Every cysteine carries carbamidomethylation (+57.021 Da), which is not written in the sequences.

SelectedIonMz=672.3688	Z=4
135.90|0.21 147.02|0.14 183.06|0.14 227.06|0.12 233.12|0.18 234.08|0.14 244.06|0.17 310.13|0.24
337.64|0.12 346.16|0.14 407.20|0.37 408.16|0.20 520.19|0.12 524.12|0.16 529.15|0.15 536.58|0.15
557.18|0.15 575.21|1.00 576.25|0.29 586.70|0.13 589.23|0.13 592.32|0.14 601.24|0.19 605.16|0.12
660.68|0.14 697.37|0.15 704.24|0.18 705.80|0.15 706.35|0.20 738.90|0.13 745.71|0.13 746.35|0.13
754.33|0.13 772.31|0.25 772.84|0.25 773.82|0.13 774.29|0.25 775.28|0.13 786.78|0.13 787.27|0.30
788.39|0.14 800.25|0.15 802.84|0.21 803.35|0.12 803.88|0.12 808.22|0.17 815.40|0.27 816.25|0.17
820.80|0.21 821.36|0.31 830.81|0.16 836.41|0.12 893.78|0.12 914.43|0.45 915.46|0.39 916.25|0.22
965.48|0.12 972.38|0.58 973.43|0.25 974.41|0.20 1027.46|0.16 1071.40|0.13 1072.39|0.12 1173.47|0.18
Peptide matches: {"LKDTFPLVILGGEMTVGKPDPAPYK": 0.99}
Mods: none
Chemical formula: C125H200N28O35S
Mass error: +0.3 ppm
Share of listed intensity explained: 49%
Protein match: HAD-superfamily hydrolase, subfamily IA, variant 3 (Tery_2465, Q111Z8)
Position in protein: 123-147
Protein's organism: Trichodesmium erythraeum
Labelled peaks: 147.02: y1, 310.13: y2, 407.20: y3, 575.21: y5, 787.27: y7, 915.46: y8, 972.38: y9, 1071.40: y10, 586.70: y11 2+, 774.29: y15 2+, 830.81: y16 2+, 605.16: b5, 815.40: b7, 914.43: b8, 1027.46: b9, 557.18: y5-H2O, 821.36: y16-H2O 2+, 135.90: immonium Y, 576.25: y5 M+1, 788.39: y7 M+1, 816.25: b7 M+1, 973.43: y9 M+1

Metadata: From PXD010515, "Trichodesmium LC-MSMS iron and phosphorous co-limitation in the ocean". Organism(s): Trichodesmium erythraeum IMS101. The sample: strain: IMS101. The digesting enzyme was trypsin. Instrument: Orbitrap Fusion. The fragment scans are low resolution (about ±0.5 m/z).